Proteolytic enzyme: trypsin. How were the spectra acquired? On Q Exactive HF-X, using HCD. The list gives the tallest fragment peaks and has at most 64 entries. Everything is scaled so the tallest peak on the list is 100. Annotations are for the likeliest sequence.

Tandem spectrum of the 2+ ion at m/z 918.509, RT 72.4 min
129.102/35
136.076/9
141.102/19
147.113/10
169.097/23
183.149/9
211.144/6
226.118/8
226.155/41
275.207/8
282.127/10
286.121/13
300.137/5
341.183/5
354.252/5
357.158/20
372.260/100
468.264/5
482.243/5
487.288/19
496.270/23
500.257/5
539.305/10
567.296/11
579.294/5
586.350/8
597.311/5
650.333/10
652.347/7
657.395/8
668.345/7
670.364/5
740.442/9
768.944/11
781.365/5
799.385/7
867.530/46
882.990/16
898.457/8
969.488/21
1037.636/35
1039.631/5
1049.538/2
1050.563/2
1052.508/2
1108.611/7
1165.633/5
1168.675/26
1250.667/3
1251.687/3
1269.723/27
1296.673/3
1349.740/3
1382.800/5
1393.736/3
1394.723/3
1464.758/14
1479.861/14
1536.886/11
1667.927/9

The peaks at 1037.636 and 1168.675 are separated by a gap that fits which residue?
The observed gap, 131.039, agrees with the residue mass of methionine (M), 131.040.

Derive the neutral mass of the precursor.
The m/z less the proton mass (1.00728), all multiplied by 2, is 1835.003 Da.

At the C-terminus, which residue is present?
K = lysine.

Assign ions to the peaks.
372.260	y3
867.530	y8
226.155	int. PK
129.102	y1-H2O
1037.636	y10
1269.723	y12
1168.675	y11
169.097	b2
969.488	b10
357.158	b4
141.102	a2
487.288	y4
882.990	y17++
1479.861	y14
1464.758	b15
286.121	int. PMG
567.296	b6
1536.886	y15
768.944	y15++
539.305	a6
282.127	b3-H2O
650.333	b7-H2O
147.113	y1
183.149	int. PL-CO
1667.927	y16
275.207	y2
657.395	y6
586.350	y5
799.385	b8
668.345	b7
211.144	int. PL
354.252	y3-H2O
341.183	int. DPK
1382.800	y13
300.137	b3
500.257	int. PLTMG
1250.667	b13
1349.740	b14

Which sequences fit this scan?
APMGPLTMGLPLAVDPKK
Estimated confidence: very strong, 99%
Next best: none found

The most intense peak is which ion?
Peak m/z 372.260 -> y3: the last 3 residues (PKK), charge 1+.

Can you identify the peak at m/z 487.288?
At m/z 487.288 the ion is y4, which denotes the last 4 residues (DPKK), charge 1+.

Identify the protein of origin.
Nuclear receptor corepressor 2 (Ncor2, Q9WU42), residues 1149 to 1166.

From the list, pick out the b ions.
b2, b3, b4, b6, b7, b8, b10, b13, b14 and b15.